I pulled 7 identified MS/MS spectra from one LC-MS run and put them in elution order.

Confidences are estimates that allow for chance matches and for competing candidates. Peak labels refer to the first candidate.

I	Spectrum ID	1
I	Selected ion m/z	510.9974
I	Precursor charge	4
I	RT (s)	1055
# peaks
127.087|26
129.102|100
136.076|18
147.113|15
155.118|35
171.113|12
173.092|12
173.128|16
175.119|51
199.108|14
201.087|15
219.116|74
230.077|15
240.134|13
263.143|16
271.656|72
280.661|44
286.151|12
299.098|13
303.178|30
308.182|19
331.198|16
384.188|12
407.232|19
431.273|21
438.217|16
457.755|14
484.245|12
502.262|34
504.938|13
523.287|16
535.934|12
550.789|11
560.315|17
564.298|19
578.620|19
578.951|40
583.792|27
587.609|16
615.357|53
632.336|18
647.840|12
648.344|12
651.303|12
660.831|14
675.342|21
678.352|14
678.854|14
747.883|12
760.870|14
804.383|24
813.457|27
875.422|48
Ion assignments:
* 175.119 = y1+
* 303.178 = y2+
* 431.273 = y3+
* 560.315 = y4+
* 280.661 = y4++
* 675.342 = y5+
* 804.383 = y6+
* 875.422 = y7+
* 438.217 = y7++
* 502.262 = y8++
* 583.792 = y9++
* 647.840 = y10++
* 747.883 = y12++
* 286.151 = y2-NH3+
* 271.656 = y4-H2O++
* 136.076 = Imm-Y
* 648.344 = y10++ isotope
First choice: [+43.0058]-M[+15.9949]VQEAEKYKAEDEKQR [0.99]
Mass error: +1.1 ppm; Matched intensity: 38%

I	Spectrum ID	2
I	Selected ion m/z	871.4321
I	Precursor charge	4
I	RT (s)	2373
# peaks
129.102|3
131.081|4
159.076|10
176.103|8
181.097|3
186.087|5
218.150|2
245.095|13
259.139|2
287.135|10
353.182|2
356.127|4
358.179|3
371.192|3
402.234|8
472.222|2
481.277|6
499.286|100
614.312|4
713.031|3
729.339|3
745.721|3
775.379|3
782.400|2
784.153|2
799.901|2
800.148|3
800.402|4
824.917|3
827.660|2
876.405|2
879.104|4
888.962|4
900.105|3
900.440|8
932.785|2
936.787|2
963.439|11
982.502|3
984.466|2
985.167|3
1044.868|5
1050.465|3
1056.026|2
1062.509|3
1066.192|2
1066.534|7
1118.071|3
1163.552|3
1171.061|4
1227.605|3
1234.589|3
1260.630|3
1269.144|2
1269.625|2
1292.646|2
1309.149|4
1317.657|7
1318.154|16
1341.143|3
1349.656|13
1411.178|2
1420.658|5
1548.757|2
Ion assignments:
* 218.150 = y2+
* 402.234 = y4+
* 499.286 = y5+
* 614.312 = y6+
* 729.339 = y7+
* 876.405 = y8+
* 963.439 = y9+
* 1062.509 = y10+
* 1163.552 = y11+
* 1234.589 = y12+
* 1420.658 = y14+
* 1548.757 = y15+
* 1066.192 = y29+++
* 799.901 = y29++++
* 159.076 = b2+
* 287.135 = b3+
* 1260.630 = b23++
* 129.102 = y1-H2O+
* 481.277 = y5-H2O+
* 131.081 = a2+
* 259.139 = a3+
* 186.087 = int GQ
* 245.095 = int PM[+15.9949]
* 353.182 = int PPSA
* 358.179 = int PM[+15.9949]I
* 472.222 = int PM[+15.9949]IN
* 800.148 = y29++++ isotope
* 800.402 = y29++++ 2nd isotope
* 1066.534 = y29+++ isotope
First choice: TGQPM[+15.9949]INLYTDRETGKLKGEATVSFDDPPSAK [0.90]
Mass error: -1.2 ppm; Matched intensity: 62%

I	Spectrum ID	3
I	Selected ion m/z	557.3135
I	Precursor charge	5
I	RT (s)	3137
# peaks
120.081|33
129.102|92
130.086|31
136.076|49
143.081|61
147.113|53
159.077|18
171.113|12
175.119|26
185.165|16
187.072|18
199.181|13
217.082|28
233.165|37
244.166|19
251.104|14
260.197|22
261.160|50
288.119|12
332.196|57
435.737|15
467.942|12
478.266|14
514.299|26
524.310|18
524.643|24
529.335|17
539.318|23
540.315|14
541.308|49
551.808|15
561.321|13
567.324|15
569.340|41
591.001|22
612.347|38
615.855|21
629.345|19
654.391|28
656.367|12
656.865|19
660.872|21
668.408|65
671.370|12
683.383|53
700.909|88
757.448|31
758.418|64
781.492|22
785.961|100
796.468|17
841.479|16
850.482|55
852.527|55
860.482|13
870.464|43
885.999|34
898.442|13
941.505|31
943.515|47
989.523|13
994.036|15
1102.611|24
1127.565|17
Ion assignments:
* 147.113 = y1+
* 260.197 = y2+
* 860.482 = y7+
* 989.523 = y8+
* 1102.611 = y9+
* 551.808 = y9++
* 615.855 = y10++
* 700.909 = y12++
* 757.448 = y13++
* 785.961 = y14++
* 524.310 = y14+++
* 850.482 = y15++
* 567.324 = y15+++
* 885.999 = y16++
* 591.001 = y16+++
* 943.515 = y17++
* 629.345 = y17+++
* 994.036 = y18++
* 143.081 = b2+
* 683.383 = b7+
* 796.468 = b8+
* 129.102 = y1-H2O+
* 130.086 = y1-NH3+
* 841.479 = y15-H2O++
* 159.077 = int DA-CO
* 171.113 = int GL
* 187.072 = int DA
* 217.082 = int TD
* 288.119 = int TDA
* 524.643 = y14+++ isotope
First choice: AAALRAEITDAEGLGLKLEDRETVIK [0.99]
Mass error: +2.7 ppm; Matched intensity: 50%

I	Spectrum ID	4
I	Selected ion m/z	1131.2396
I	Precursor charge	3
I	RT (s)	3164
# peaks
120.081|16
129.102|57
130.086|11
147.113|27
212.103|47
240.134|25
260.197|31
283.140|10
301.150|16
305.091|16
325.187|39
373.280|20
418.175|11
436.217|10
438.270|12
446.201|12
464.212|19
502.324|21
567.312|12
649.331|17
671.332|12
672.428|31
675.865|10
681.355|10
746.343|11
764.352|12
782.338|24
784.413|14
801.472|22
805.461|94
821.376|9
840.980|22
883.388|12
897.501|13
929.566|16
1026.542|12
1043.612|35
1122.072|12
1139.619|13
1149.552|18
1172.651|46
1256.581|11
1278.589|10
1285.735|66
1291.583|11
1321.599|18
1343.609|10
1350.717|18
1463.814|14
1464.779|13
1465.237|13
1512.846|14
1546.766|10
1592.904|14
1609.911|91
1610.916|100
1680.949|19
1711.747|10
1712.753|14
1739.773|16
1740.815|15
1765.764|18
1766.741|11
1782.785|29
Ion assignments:
* 147.113 = y1+
* 260.197 = y2+
* 373.280 = y3+
* 502.324 = y4+
* 672.428 = y6+
* 801.472 = y7+
* 929.566 = y8+
* 1043.612 = y9+
* 1172.651 = y10+
* 1285.735 = y11+
* 1609.911 = y14+
* 805.461 = y14++
* 1680.949 = y15+
* 840.980 = y15++
* 1122.072 = y21++
* 301.150 = b2+
* 464.212 = b3+
* 649.331 = b5+
* 764.352 = b6+
* 1149.552 = b10+
* 1321.599 = b12+
* 1711.747 = b16+
* 1782.785 = b17+
* 129.102 = y1-H2O+
* 130.086 = y1-NH3+
* 283.140 = b2-H2O+
* 446.201 = b3-H2O+
* 746.343 = b6-H2O+
* 1765.764 = b17-NH3+
* 883.388 = b17-NH3++
* 436.217 = a3+
* 212.103 = int PN
* 325.187 = int PNI
* 438.270 = int PNIL
* 567.312 = int PNILE
* 681.355 = int PNILEN
* 120.081 = Imm-F
* 1610.916 = y14+ isotope
* 1712.753 = b16+ isotope
First choice: [+43.0058]-EKYGKDATNVGDEGGFAPNILENKEGLELLK [0.99]
Mass error: +0.8 ppm; Matched intensity: 76%

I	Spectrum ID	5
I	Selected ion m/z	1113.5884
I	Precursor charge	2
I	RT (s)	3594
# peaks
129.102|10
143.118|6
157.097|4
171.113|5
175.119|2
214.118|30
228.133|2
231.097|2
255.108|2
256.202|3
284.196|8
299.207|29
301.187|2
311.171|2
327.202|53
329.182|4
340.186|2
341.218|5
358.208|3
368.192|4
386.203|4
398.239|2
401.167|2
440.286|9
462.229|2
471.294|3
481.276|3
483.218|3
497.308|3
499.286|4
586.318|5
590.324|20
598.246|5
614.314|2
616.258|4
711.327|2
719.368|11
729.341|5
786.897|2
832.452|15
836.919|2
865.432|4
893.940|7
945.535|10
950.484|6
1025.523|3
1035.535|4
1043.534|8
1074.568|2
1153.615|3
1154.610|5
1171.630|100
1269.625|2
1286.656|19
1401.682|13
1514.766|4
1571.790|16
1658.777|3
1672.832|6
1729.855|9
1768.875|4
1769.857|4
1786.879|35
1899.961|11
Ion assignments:
* 590.324 = y5+
* 719.368 = y6+
* 832.452 = y7+
* 945.535 = y8+
* 1074.568 = y9+
* 1171.630 = y10+
* 586.318 = y10++
* 1286.656 = y11+
* 1401.682 = y12+
* 1514.766 = y13+
* 1571.790 = y14+
* 1672.832 = y15+
* 836.919 = y15++
* 1729.855 = y16+
* 865.432 = y16++
* 1786.879 = y17+
* 893.940 = y17++
* 1899.961 = y18+
* 950.484 = y18++
* 1035.535 = y20++
* 157.097 = b1+
* 214.118 = b2+
* 327.202 = b3+
* 440.286 = b4+
* 497.308 = b5+
* 1153.615 = y10-H2O+
* 1154.610 = y10-NH3+
* 1269.625 = y11-NH3+
* 1768.875 = y17-H2O+
* 1769.857 = y17-NH3+
* 129.102 = a1+
* 299.207 = a3+
* 143.118 = int GI-CO
* 171.113 = int GI
* 228.133 = int IGG
* 231.097 = int TE
* 284.196 = int GII
* 329.182 = int IGGT
* 340.186 = int PEI
* 341.218 = int GIIG
* 401.167 = int GLDD
First choice: [+43.0058]-IGIIGGTGLDDPEILEGRTEK [0.99]
Mass error: +3.7 ppm; Matched intensity: 87%

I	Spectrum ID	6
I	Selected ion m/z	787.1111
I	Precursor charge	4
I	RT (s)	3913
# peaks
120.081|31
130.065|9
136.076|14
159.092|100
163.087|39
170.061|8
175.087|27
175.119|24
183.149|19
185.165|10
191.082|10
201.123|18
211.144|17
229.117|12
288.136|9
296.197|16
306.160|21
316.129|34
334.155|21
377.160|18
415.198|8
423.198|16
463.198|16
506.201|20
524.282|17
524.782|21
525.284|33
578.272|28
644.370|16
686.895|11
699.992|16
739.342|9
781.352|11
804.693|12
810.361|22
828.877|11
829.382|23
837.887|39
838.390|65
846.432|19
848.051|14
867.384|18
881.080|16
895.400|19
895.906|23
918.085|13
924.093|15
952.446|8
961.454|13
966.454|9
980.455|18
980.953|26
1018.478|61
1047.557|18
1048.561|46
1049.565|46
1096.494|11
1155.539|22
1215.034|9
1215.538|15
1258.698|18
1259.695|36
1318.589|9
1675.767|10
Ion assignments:
* 175.119 = y1+
* 644.370 = y5+
* 846.432 = y7+
* 961.454 = y8+
* 1018.478 = y9+
* 1155.539 = y10+
* 578.272 = y10++
* 1318.589 = y11+
* 837.887 = y15++
* 895.400 = y16++
* 980.455 = y18++
* 191.082 = b1+
* 377.160 = b2+
* 506.201 = b3+
* 828.877 = y15-H2O++
* 829.382 = y15-NH3++
* 163.087 = a1+
* 415.198 = int WEV
* 423.198 = int HGID
* 120.081 = Imm-F
* 136.076 = Imm-Y
* 159.092 = Imm-W
* 838.390 = y15++ isotope
* 895.906 = y16++ isotope
* 980.953 = y18++ isotope
First choice: [+43.0058]-FWEVISDEHGIDPTGTYHGDSDLQLDR [0.99]
Mass error: +2.9 ppm; Matched intensity: 49%

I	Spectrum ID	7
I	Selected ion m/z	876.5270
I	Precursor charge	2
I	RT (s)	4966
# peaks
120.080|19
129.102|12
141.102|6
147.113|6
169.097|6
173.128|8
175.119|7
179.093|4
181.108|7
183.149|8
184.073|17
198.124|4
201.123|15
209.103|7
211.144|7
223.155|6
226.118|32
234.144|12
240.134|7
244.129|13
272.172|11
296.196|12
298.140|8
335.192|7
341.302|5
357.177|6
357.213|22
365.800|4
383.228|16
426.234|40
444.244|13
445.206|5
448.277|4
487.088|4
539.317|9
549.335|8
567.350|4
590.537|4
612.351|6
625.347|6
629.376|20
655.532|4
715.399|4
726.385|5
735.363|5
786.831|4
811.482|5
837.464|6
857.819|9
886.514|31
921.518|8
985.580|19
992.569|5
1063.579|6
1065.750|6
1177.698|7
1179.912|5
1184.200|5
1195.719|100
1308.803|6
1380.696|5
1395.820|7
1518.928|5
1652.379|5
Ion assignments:
* 175.119 = y1+
* 272.172 = y2+
* 629.376 = y5+
* 886.514 = y8+
* 985.580 = y9+
* 1195.719 = y11+
* 1308.803 = y12+
* 244.129 = b2+
* 357.213 = b3+
* 444.244 = b4+
* 612.351 = y5-NH3+
* 811.482 = y7-H2O+
* 1177.698 = y11-H2O+
* 226.118 = b2-H2O+
* 426.234 = b4-H2O+
* 539.317 = b5-H2O+
* 992.569 = b10-H2O+
* 173.128 = int LS-CO
* 183.149 = int LP-CO
* 201.123 = int LS
* 211.144 = int LP
* 567.350 = int PLVGSL
* 120.080 = Imm-F
First choice: [+43.0058]-SLLSLPLVGSLPFLPR [0.99]
Mass error: +2.8 ppm; Matched intensity: 60%

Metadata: Source species: Homo sapiens. Sample conditions: clinical group: histologically normal; time: fetal; material: testis; extract: basic reversed-phase peptide fractionation; method: basic reversed-phase fractionation, LTQ Orbitrap Elite; fraction: 05. Enzyme: trypsin. The data were collected using HCD fragmentation.